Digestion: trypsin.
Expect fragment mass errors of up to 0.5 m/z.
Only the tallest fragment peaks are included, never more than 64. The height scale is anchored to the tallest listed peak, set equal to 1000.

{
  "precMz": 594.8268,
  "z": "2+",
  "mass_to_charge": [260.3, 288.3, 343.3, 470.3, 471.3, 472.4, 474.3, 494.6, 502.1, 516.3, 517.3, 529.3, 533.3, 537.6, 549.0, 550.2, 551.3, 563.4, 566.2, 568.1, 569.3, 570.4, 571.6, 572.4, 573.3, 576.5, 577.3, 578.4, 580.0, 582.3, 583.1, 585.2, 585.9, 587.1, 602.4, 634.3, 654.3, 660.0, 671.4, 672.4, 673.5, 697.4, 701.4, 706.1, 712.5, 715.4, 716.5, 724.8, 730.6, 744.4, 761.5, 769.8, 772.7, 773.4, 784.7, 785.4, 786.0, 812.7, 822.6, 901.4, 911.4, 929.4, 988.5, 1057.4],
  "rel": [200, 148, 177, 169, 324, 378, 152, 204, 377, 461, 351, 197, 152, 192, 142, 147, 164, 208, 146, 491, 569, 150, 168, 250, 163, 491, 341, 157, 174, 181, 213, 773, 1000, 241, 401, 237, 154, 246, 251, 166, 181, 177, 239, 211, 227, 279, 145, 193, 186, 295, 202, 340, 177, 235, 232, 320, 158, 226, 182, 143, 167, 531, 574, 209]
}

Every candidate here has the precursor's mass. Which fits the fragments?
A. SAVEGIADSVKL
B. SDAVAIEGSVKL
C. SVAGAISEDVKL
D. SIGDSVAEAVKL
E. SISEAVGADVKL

Option E.

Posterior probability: 0.99
Marked peaks: y2 +KL at 260.3 | y4 +DV at 474.3 | y6 +GA at 602.4 | y7 +V at 701.4 | y9 +EA at 901.4 | y10 +S at 988.5 | y11(2+) +I at 551.3 | b3 +SIS at 288.3 | b8 at 715.4 | b10 +DV at 929.4 | b5-H2O at 470.3 | b6-H2O at 569.3 | b8-H2O at 697.4 | b10-H2O at 911.4 | prec-H2O(2+) at 585.9 | b6-H2O iso1 at 570.4 | b8 iso1 at 716.5